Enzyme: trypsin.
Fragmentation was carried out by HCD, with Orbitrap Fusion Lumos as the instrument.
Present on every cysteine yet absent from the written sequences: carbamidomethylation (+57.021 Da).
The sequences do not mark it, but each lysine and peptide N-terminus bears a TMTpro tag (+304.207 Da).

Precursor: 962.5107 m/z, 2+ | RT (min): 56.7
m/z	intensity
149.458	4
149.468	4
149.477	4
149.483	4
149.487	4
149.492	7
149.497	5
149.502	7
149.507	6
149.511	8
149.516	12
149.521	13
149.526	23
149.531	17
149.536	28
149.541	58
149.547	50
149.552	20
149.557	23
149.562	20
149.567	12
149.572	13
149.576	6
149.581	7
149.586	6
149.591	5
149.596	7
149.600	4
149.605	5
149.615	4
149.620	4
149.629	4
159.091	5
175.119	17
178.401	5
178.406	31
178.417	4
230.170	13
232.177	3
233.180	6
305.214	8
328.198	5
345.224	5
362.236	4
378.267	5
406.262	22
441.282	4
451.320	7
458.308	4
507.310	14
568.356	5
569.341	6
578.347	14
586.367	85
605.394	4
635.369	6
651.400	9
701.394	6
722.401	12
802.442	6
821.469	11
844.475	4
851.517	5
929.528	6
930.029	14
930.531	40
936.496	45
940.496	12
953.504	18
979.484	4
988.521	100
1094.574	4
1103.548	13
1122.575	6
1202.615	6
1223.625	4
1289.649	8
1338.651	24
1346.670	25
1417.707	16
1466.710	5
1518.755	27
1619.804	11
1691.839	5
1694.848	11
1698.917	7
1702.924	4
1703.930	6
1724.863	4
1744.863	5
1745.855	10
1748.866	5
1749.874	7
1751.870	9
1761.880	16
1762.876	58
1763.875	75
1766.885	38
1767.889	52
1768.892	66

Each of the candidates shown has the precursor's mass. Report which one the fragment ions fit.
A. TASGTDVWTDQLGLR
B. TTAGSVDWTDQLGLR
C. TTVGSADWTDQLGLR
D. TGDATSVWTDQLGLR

B: TTAGSVDWTDQLGLR. Count the b and y ions that match: 17 for A, 24 for B, 19 for C and 15 for D.

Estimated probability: 99%
Assigned peaks:
- 159.091: imm. W
- 175.119: y1
- 305.214: intact tag
- 328.198: y3-NH3
- 345.224: y3
- 378.267: a1
- 406.262: b1
- 441.282: y4-NH3
- 458.308: y4
- 507.310: b2
- 569.341: y5-NH3
- 578.347: b3
- 586.367: y5
- 635.369: b4
- 701.394: y6
- 722.401: b5
- 802.442: y7
- 821.469: b6
- 936.496: b7
- 953.504: precursor-H2O 2+
- 988.521: y8
- 1094.574: a8
- 1103.548: y9
- 1122.575: b8
- 1202.615: y10
- 1223.625: b9
- 1289.649: y11
- 1338.651: b10
- 1346.670: y12
- 1417.707: y13
- 1466.710: b11
- 1518.755: y14